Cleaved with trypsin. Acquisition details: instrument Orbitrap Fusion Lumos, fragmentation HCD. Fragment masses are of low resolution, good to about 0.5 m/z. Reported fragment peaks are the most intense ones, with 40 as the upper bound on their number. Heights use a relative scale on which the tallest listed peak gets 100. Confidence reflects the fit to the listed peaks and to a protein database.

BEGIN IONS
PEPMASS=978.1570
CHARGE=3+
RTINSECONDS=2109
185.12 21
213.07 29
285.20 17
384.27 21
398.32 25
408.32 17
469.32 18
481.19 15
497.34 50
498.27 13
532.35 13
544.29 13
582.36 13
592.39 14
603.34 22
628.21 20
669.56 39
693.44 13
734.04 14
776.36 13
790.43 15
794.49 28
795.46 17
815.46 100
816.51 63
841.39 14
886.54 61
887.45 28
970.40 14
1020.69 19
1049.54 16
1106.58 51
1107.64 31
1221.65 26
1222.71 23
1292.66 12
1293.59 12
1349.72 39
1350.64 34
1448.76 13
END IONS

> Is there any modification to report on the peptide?
No reportable modification.

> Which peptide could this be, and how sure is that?
VIVGGAPVTPEYATEVGADGYAPDAGSAAVK, almost certain

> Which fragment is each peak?
532.35 [y6+], 603.34 [y7+], 815.46 [y9+], 886.54 [y10+], 1049.54 [y11+], 1106.58 [y12+], 1221.65 [y13+], 1292.66 [y14+], 1349.72 [y15+], 1448.76 [y16+], 213.07 [b2+], 497.34 [b6+], 693.44 [b8+], 794.49 [b9+], 1020.69 [b11+], 592.39 [b12++], 734.04 [b15-H2O++], 398.32 [a5+], 469.32 [a6+], 185.12 [a2+ or b4++], 408.32 [b5-H2O+ or y9++], 498.27 [b6+ 13C], 795.46 [b9+ 13C], 816.51 [y9+ 13C], 887.45 [y10+ 13C], 1107.64 [y12+ 13C], 1222.71 [y13+ 13C], 1293.59 [y14+ 13C], 1350.64 [y15+ 13C]

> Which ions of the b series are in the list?
b2, b6, b8, b9, b11 and b12.

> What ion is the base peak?
What appears at m/z 815.46 is y9+, namely the last 9 residues (PDAGSAAVK), charge 1+.

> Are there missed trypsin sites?
None present.